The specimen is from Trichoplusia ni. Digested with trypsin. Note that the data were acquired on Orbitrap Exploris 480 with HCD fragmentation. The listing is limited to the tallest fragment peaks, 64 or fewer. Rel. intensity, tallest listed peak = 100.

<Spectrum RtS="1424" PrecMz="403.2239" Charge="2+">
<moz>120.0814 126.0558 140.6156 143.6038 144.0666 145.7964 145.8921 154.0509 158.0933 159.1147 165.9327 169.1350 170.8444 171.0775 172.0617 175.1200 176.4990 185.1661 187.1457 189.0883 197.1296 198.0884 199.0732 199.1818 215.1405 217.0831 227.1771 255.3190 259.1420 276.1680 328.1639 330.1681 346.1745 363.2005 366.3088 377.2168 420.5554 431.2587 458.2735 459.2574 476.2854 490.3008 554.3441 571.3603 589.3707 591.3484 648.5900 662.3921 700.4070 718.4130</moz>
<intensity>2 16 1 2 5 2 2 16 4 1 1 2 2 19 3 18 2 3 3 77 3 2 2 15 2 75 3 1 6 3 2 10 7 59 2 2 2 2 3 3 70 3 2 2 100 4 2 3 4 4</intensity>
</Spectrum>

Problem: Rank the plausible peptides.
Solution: SELISTR (strong)

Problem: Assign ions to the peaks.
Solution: 158.0933 is y(1)-NH3, 175.1200 is y(1), 189.0883 is a(2), 199.0732 is b(2)-H2O, 199.1818 is int LI-CO, 217.0831 is b(2), 227.1771 is int LI, 259.1420 is y(2)-NH3, 276.1680 is y(2), 330.1681 is b(3), 346.1745 is y(3)-NH3, 363.2005 is y(3), 458.2735 is y(4)-H2O, 459.2574 is y(4)-NH3, 476.2854 is y(4), 571.3603 is y(5)-H2O, 589.3707 is y(5), 700.4070 is y(6)-H2O, 718.4130 is y(6)

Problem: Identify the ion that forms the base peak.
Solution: m/z 589.3707 is identified as y(5), representing the last 5 residues (LISTR), charge 1+.